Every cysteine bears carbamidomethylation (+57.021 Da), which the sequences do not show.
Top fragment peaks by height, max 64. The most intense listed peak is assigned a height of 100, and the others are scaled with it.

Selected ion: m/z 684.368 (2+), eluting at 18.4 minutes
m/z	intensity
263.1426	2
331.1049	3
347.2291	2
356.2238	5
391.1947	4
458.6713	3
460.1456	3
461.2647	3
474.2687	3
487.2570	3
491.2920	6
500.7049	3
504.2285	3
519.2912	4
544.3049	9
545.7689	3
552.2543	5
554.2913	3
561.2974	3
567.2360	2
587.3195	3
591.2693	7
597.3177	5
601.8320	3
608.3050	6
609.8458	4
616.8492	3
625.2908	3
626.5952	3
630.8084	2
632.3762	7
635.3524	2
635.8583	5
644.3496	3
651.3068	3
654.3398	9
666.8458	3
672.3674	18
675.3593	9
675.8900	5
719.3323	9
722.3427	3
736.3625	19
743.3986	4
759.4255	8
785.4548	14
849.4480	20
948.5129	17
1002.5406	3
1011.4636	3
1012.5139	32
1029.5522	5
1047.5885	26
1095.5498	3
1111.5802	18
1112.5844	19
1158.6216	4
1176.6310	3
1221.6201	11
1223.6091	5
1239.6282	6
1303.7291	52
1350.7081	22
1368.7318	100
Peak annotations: 347.2291 -> y3, 461.2647 -> y4, 608.3050 -> y5, 736.3625 -> y6, 849.4480 -> y7, 1012.5139 -> y8, 1111.5802 -> y9, 1239.6282 -> y10, 356.2238 -> b3, 519.2912 -> b4, 632.3762 -> b5, 1221.6201 -> b10, 544.3049 -> y5-CH4SO, 591.2693 -> y5-NH3, 672.3674 -> y6-CH4SO, 719.3323 -> y6-NH3, 948.5129 -> y8-CH4SO, 743.3986 -> b6-NH3, 545.7689 -> b9-H2O++, 675.3593 -> precursor-H2O++, 391.1947 -> internal QVY, 1112.5844 -> y9 isotope
Rank 1: KQVYLQM[Oxidation]NSLK (confidence 99%)
PTMs: oxidation on M7
Formula: C60H102N16O18S
Precursor neutral mass: 1366.721 Da
Residues whose order the peaks leave open: S9-L10

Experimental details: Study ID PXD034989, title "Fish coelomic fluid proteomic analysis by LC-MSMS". For digestion, trypsin was used. The instrument was timsTOF Pro.